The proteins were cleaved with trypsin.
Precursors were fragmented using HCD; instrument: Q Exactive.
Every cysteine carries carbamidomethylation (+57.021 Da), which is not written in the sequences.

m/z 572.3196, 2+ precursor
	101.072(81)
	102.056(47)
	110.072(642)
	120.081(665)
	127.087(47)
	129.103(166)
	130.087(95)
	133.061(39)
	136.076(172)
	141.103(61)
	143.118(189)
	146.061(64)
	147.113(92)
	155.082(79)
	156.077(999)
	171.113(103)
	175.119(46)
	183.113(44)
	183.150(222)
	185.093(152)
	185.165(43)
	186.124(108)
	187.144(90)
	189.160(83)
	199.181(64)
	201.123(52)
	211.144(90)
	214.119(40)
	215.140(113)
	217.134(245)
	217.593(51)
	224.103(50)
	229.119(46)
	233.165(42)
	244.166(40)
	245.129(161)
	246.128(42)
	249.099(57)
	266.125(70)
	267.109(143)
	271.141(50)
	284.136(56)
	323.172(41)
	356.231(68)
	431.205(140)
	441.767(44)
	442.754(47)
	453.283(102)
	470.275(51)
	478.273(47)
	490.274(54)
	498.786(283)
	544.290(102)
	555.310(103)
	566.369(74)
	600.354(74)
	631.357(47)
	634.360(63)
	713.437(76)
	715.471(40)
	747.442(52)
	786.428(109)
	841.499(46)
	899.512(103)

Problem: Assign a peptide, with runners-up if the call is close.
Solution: FPLK(+114.04)IFQH
Estimated confidence: 99%

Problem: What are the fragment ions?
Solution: Q immonium = 101.072 | H immonium = 110.072 | F immonium = 120.081 | y(1) = 156.077 | internal PL-CO = 183.150 | internal PL = 211.144 | a(2) = 217.134 | b(2) = 245.129 | y(2)-H2O = 266.125 | y(2)-NH3 = 267.109 | y(2) = 284.136 | internal LK(+114.04) = 356.231 | y(3) = 431.205 | internal PLK(+114.04) = 453.283 | y(7)-NH3^2 = 490.274 | y(7)^2 = 498.786 | y(4) = 544.290 | internal PLK(+114.04)I = 566.369 | b(4) = 600.354 | internal K(+114.04)IFQ = 631.357 | b(5) = 713.437 | y(5) = 786.428 | internal PLK(+114.04)IFQ = 841.499 | y(6) = 899.512

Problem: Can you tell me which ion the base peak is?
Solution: The peak at m/z 156.077 is y(1): the last residue (H), charge 1+.